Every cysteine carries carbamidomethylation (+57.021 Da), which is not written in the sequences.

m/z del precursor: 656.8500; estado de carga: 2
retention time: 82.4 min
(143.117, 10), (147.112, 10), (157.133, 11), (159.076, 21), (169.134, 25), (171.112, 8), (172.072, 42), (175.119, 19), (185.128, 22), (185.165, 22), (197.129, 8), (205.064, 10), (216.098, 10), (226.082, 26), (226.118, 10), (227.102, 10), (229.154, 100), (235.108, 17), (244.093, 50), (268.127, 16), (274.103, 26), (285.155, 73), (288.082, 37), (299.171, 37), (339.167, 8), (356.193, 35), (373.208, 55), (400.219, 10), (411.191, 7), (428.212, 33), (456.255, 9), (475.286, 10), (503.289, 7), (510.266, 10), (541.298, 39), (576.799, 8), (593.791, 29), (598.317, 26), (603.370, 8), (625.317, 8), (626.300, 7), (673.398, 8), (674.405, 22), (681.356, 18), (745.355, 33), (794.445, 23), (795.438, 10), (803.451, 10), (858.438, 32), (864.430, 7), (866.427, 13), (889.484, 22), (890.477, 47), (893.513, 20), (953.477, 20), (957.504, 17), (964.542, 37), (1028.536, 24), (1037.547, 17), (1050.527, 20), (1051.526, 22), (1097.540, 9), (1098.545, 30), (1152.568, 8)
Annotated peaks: 147.112 -> y1; 172.072 -> b2; 268.127 -> b3-NH3; 285.155 -> b3; 339.167 -> b4-NH3; 356.193 -> b4; 373.208 -> y3; 541.298 -> y5; 681.356 -> y7-CH4SO; 745.355 -> y7; 794.445 -> y8-CH4SO; 858.438 -> y8; 893.513 -> y9-CH4SO; 957.504 -> y9; 964.542 -> y10-CH4SO; 1028.536 -> y10; 1037.547 -> b11
Sequences that fit: {"NGLAVLGM[Oxidation]PAPEK": 0.99}
PTMs: oxidation on M8 | Calculated monoisotopic mass: 1311.6857 Da | Error: -0.2 ppm | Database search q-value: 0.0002

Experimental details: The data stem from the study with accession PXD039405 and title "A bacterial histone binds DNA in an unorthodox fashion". Conditions of this sample: organism: Bdellovibrio bacteriovorus; material: cells; extract: whole cell extract; method: Q Exactive, HCD, 120 min gradient. Proteins were cut into peptides with trypsin. Peptides were fragmented with HCD.